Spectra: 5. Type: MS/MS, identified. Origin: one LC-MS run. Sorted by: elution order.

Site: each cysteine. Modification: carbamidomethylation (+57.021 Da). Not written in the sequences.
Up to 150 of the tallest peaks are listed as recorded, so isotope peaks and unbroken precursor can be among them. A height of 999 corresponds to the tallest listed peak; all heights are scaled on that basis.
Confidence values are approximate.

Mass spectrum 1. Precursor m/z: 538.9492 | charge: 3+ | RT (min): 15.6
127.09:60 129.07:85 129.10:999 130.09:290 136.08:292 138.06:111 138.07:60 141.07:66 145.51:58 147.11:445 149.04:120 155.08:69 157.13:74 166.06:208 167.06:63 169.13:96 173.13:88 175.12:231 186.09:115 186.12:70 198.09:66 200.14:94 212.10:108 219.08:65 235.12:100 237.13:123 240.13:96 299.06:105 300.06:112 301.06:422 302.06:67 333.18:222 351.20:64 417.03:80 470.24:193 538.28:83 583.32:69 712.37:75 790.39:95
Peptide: VHRPEGNLEIHGEK
How sure: 99%
Other possibilities: n/a
Identified fragments: 147.11 [y1+]; 333.18 [y3+]; 470.24 [y4+]; 583.32 [y5+]; 712.37 [y6+]; 237.13 [b2+]; 790.39 [b7+]; 129.10 [y1-H2O+]; 130.09 [y1-NH3+]

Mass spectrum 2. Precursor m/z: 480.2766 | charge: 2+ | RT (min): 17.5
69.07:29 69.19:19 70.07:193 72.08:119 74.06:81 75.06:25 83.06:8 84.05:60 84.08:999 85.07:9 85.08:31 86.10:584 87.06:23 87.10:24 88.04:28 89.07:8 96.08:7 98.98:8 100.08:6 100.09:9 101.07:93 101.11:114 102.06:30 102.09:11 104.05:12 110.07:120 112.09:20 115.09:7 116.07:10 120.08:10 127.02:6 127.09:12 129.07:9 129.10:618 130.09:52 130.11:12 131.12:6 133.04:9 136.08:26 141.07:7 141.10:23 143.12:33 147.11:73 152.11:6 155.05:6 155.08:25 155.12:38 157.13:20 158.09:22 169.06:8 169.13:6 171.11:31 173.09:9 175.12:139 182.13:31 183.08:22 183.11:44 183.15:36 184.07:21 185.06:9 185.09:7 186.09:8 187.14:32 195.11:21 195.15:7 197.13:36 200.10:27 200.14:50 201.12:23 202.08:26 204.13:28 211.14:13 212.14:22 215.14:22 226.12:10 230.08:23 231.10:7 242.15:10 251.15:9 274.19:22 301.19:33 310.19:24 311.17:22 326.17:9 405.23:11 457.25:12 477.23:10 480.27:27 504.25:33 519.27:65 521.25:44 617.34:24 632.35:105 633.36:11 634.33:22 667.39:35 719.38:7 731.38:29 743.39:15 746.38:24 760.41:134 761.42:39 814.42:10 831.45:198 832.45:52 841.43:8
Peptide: KAQLNMVR
How sure: 99%
Other possibilities: n/a
Identified fragments: 175.12 [y1+]; 274.19 [y2+]; 405.23 [y3+]; 519.27 [y4+]; 632.35 [y5+]; 760.41 [y6+]; 831.45 [y7+]; 200.14 [b2+]; 158.09 [y1-NH3+]; 743.39 [y6-NH3+]; 814.42 [y7-NH3+]; 182.13 [b2-H2O+]; 183.11 [b2-NH3+]; 310.19 [b3-H2O+]; 311.17 [b3-NH3+]; 212.14 [b4-H2O++]; 101.11 [a1+]; 480.27 [parent++]; 72.08 [imm V]; 84.05 [imm Q-NH3]; 84.08 [imm K-NH3]; 86.10 [imm L/I]; 87.06 [imm N]; 101.07 [imm Q]; 104.05 [imm M]; 112.09 [imm R-NH3]; 85.08 [imm K-NH3 isotope]; 87.10 [imm L/I isotope]; 633.36 [y5+ isotope]; 761.42 [y6+ isotope]; 832.45 [y7+ isotope]

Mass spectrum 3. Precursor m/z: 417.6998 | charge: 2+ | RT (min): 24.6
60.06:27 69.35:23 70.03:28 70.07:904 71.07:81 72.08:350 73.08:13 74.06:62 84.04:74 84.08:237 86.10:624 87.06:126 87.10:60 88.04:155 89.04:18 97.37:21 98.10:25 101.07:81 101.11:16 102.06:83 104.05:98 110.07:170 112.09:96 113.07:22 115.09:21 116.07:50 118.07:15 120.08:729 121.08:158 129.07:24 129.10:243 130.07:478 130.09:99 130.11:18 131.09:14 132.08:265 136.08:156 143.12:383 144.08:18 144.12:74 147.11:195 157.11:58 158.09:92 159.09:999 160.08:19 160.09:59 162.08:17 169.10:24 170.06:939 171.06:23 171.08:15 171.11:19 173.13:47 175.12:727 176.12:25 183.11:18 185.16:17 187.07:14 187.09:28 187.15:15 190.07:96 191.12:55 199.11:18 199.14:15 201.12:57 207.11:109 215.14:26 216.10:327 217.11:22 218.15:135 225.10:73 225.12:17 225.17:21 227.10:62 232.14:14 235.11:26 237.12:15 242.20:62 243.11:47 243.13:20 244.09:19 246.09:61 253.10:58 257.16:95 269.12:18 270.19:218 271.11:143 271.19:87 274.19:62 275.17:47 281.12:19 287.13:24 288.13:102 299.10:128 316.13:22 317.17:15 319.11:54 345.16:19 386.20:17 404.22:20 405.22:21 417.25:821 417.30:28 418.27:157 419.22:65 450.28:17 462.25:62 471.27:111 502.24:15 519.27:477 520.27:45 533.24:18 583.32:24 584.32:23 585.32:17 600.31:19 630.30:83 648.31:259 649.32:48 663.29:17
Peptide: WEGGMVR
How sure: 99%
Other possibilities: n/a
Identified fragments: 175.12 [y1+]; 274.19 [y2+]; 462.25 [y4+]; 519.27 [y5+]; 648.31 [y6+]; 316.13 [b2+]; 157.11 [y1-H2O+]; 158.09 [y1-NH3+]; 257.16 [y2-NH3+]; 502.24 [y5-NH3+]; 630.30 [y6-H2O+]; 288.13 [a2+]; 244.09 [int(EGG)]; 246.09 [int(GGM)]; 72.08 [imm V]; 84.04 [imm E-H2O]; 102.06 [imm E]; 104.05 [imm M]; 112.09 [imm R-NH3]; 159.09 [imm W]; 73.08 [imm V isotope]; 160.09 [imm W isotope]; 176.12 [y1+ isotope]; 520.27 [y5+ isotope]; 649.32 [y6+ isotope]

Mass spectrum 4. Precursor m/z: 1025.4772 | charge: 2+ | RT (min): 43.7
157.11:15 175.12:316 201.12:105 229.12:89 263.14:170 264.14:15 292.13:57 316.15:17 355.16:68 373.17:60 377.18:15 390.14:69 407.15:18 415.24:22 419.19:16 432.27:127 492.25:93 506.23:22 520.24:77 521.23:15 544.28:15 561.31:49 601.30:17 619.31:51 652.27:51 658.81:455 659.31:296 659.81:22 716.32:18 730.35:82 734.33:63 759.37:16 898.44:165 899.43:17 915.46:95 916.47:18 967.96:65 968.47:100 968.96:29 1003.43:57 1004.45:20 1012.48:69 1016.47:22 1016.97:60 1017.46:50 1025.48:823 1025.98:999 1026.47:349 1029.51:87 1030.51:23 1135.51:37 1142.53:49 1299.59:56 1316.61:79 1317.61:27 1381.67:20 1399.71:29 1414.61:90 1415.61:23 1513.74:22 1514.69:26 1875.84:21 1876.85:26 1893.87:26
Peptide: DLSGFVDGTENPAGEETRR
How sure: 99%
Other possibilities: n/a
Identified fragments: 175.12 [y1+]; 432.27 [y3+]; 561.31 [y4+]; 915.46 [y8+]; 1029.51 [y9+]; 1316.61 [y12+]; 658.81 [y12++]; 716.32 [y13++]; 967.96 [y18++]; 229.12 [b2+]; 316.15 [b3+]; 373.17 [b4+]; 520.24 [b5+]; 619.31 [b6+]; 734.33 [b7+]; 1875.84 [b18+]; 157.11 [y1-H2O+]; 415.24 [y3-NH3+]; 544.28 [y4-NH3+]; 730.35 [y6-NH3+]; 898.44 [y8-NH3+]; 1012.48 [y9-NH3+]; 1299.59 [y12-NH3+]; 1414.61 [y13-NH3+]; 355.16 [b4-H2O+]; 601.30 [b6-H2O+]; 1003.43 [b10-H2O+]; 201.12 [a2+]; 492.25 [a5+]; 1016.47 [parent-H2O++]; 1016.97 [parent-NH3++]; 1025.48 [parent++]; 292.13 [int(SGF)]; 419.19 [int(GFVD)]; 659.31 [y12++ isotope]; 659.81 [y12++ 2nd isotope]; 916.47 [y8+ isotope]; 968.47 [y18++ isotope]; 1017.46 [parent-NH3++ isotope]; 1025.98 [parent++ isotope]; 1026.47 [parent++ 2nd isotope]; 1030.51 [y9+ isotope]; 1317.61 [y12+ isotope]; 1415.61 [y13-NH3+ isotope]; 1876.85 [b18+ isotope]

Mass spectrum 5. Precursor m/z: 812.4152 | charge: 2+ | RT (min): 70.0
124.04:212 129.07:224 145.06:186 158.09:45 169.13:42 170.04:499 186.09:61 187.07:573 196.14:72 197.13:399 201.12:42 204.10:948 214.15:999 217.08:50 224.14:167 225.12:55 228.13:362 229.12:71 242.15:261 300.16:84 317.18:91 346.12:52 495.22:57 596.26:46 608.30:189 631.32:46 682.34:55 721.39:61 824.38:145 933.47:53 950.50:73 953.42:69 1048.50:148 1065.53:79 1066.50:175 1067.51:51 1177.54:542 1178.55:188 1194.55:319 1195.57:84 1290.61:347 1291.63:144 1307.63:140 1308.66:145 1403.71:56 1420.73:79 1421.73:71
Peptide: QISEELHLDEILNA
How sure: 90%
Other possibilities: n/a
Identified fragments: 204.10 [y2+]; 317.18 [y3+]; 242.15 [b2+]; 950.50 [b8+]; 1065.53 [b9+]; 1194.55 [b10+]; 1307.63 [b11+]; 1420.73 [b12+]; 186.09 [y2-H2O+]; 187.07 [y2-NH3+]; 300.16 [y3-NH3+]; 224.14 [b2-H2O+]; 225.12 [b2-NH3+]; 682.34 [b6-H2O+]; 933.47 [b8-NH3+]; 1048.50 [b9-NH3+]; 1177.54 [b10-NH3+]; 1290.61 [b11-NH3+]; 1403.71 [b12-NH3+]; 214.15 [a2+]; 201.12 [int(IS)]; 217.08 [int(SE)]; 228.13 [int(LN)]; 229.12 [int(LD)]; 346.12 [int(SEE)]; 495.22 [int(HLDE)]; 1178.55 [b10-NH3+ isotope]; 1421.73 [b12+ isotope]

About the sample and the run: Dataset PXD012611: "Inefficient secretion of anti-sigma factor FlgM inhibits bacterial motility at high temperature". The sample originates from Escherichia coli. Peptides were produced with trypsin as the protease. Source instrument: Q Exactive.